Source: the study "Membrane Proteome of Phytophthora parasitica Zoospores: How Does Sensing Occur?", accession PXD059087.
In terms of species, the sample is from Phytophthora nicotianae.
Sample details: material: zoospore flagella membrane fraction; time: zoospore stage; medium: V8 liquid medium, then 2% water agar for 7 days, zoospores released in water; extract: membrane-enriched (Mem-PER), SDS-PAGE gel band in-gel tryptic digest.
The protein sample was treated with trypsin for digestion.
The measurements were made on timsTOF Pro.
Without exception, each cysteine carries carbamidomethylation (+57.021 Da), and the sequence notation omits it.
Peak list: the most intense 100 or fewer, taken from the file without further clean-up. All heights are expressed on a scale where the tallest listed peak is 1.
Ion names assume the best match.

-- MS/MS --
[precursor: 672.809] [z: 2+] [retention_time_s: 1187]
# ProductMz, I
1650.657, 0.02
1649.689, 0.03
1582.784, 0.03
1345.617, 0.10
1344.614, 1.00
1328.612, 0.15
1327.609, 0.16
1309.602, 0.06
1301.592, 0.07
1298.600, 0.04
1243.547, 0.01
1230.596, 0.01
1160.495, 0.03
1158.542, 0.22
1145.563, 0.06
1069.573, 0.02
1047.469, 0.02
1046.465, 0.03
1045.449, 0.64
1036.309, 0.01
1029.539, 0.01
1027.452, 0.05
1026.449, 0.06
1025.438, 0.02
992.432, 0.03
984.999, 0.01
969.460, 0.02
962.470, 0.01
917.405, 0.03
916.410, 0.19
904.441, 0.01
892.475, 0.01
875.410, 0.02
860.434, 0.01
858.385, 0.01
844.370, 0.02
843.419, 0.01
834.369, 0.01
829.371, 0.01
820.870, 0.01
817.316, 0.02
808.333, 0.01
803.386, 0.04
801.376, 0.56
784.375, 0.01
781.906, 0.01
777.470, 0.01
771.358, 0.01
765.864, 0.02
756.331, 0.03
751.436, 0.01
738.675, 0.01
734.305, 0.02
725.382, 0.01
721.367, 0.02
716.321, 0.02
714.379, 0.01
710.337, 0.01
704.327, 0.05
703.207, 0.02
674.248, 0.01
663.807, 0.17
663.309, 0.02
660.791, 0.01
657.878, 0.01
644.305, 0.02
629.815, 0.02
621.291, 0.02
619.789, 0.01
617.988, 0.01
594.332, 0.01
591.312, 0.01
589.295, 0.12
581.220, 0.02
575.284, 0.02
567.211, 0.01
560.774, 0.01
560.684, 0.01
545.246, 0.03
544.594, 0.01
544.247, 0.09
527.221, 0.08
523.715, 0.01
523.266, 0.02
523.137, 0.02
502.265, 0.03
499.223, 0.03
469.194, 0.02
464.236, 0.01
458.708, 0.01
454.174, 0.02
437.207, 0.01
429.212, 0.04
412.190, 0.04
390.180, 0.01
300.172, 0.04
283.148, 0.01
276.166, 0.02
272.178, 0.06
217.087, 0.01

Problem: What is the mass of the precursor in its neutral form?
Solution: 1343.603 Da = 2 × (m/z − 1.00728).

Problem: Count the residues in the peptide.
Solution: Peptide length = 11 residues.

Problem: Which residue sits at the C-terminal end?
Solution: R, that is, arginine.

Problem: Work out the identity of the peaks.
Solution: 272.18 a2+, 276.17 y2+, 300.17 b2+, 429.21 b3+, 458.71 y8++, 502.27 y4+, 544.25 b4+, 545.25 b4+ isotope, 589.30 y5+, 663.81 precursor-H2O++, 704.33 y6+, 756.33 b6+, 801.38 y7+, 916.41 y8+, 917.41 y8+ isotope, 1045.45 y9+, 1158.54 y10+, 1344.61 precursor+, 1345.62 precursor+ isotope

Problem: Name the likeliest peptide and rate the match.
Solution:
  WLEDPDSPETR (confidence 99%)

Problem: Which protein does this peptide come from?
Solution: Prolyl endopeptidase (L914_11886, W2N1K6), residues 68 to 78 (not unique: other genes encoding it, 4).